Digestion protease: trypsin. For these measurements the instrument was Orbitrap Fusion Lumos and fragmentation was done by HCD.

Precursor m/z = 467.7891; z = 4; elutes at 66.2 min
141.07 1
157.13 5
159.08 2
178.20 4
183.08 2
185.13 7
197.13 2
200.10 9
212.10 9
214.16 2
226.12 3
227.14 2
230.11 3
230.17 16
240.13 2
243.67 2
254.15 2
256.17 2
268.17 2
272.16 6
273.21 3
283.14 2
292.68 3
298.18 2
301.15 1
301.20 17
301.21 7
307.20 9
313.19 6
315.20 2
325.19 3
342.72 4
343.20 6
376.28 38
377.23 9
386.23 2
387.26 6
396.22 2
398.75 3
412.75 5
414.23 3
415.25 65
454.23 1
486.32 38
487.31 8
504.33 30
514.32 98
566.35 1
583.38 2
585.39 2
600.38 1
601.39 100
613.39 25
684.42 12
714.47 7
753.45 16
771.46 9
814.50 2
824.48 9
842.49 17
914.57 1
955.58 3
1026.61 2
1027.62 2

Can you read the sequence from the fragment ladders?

Precursor m/z 467.7891, charge 4+, neutral mass 1867.127 Da.

y-ion ladder, read starting at the C-terminus, from H2O plus a proton (19.018):
y1 376.28: +357.26 = K(+229.16)
y2 504.33: +128.05 = Q
y3 601.39: +97.06 = P
y4 714.47: +113.08 = L/I
Last y -> MH+ (whole peptide): 1153.66 = an unresolved gap

Take a proton (1.007) as the start and read the b series from the N-terminus:
b1 301.21: +300.20 = A with the terminal +229.16
b2 415.25: +114.04 = N
b3 514.32: +99.07 = V
b4 613.39: +99.07 = V
b5 684.42: +71.03 = A
b6 771.46: +87.04 = S
b7 842.49: +71.03 = A
b8 955.58: +113.09 = L/I
b9 1026.61: +71.03 = A

b 1026.61 plus y 714.47 differs from the neutral mass plus two protons by 128.06 = Q

matched_peptide = (tmt)-ANVVASALAQIPQK(tmt); calculated_mass = 1867.130 Da. These steps cannot tell L from I.

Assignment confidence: confident
Ion assignments:
* 141.07 = int(AS-H2O)
* 157.13 = int(AL-CO)
* 159.08 = int(AS)
* 185.13 = int(AL)
* 200.10 = int(AQ)
* 212.10 = int(ASA-H2O)
* 226.12 = int(PQ)
* 230.11 = int(ASA)
* 230.17 = whole tag
* 254.15 = int(SAL-H2O)
* 256.17 = int(ALA)
* 272.16 = int(SAL)
* 273.21 = a1
* 292.68 = y3-NH3^2
* 301.20 = y3^2
* 301.21 = b1
* 313.19 = int(NVV)
* 343.20 = int(ASAL)
* 376.28 = y1
* 387.26 = a2
* 415.25 = b2
* 486.32 = a3
* 487.31 = y2-NH3
* 504.33 = y2
* 514.32 = b3
* 583.38 = y3-H2O
* 585.39 = a4
* 601.39 = y3
* 613.39 = b4
* 684.42 = b5
* 714.47 = y4
* 753.45 = b6-H2O
* 771.46 = b6
* 814.50 = a7
* 824.48 = b7-H2O
* 842.49 = b7
* 955.58 = b8
* 1026.61 = b9